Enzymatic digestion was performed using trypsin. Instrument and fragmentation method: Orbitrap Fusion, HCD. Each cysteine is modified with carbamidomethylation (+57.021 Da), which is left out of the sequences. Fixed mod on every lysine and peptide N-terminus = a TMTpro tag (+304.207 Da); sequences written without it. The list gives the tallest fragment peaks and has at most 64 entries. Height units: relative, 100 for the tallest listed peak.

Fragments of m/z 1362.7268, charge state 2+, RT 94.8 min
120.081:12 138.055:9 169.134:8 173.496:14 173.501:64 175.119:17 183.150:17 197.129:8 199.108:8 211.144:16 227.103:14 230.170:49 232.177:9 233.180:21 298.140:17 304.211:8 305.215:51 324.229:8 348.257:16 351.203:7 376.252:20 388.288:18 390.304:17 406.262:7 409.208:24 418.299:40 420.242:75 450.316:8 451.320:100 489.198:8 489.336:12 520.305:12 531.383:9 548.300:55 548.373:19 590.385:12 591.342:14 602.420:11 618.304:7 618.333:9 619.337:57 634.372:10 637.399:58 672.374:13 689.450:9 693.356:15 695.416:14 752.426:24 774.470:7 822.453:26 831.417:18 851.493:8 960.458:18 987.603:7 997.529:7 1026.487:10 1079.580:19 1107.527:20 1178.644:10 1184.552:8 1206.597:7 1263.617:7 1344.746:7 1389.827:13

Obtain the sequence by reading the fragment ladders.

The neutral mass of the precursor (m/z 1362.7268, 2+) is 2723.439 Da.

Series: y; read from: C-terminus; start: water plus a proton (19.018):
y1 451.320: +432.302 = K(+304.21)
y2 637.399: +186.079 = W
y3 752.426: +115.027 = D
y4 851.493: +99.067 = V
y(n) 1079.580: +228.087 = a gap that could be M + P, or N + N
y(n) 1178.644: +99.064 = V
Going from the last y ion to the whole peptide (MH+): 1545.80 = a gap, left open

Starting from a proton (1.007), the b series reads from the N-terminus:
b1 420.242: +419.235 = D with the terminal +304.21
b2 548.300: +128.058 = Q
b3 619.337: +71.037 = A
b5 831.417: +212.080 = a gap that could be D + P
b6 960.458: +129.041 = E
b7 1107.527: +147.069 = F
b8 1206.597: +99.070 = V
b9 1263.617: +57.020 = G

The complement of y 1178.644 lies 283.19 from b 1263.617: a gap, left open

Partial sequence: DQA{212.080}EFVG{283.19}V{228.087}VDWK.

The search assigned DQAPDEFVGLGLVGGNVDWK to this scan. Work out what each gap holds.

PD accounts for the 212.080 gap (calc. 212.080).
LGL accounts for the 283.19 gap (calc. 283.190).
GGN accounts for the 228.087 gap (calc. 228.086).
The peptide's calculated mass is 2723.442 Da.

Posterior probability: 99%
Ions assigned: [(451.32, "y1"), (420.24, "b1"), (637.40, "y2"), (619.34, "b3"), (548.30, "b2"), (305.22, "cleaved tag"), (752.43, "y3"), (1107.53, "b7"), (1079.58, "y7"), (960.46, "b6"), (831.42, "b5"), (591.34, "a3"), (120.08, "imm. F"), (520.31, "a2"), (1178.64, "y8"), (489.20, "internal PDEF"), (851.49, "y4"), (1206.60, "b8"), (1263.62, "b9")]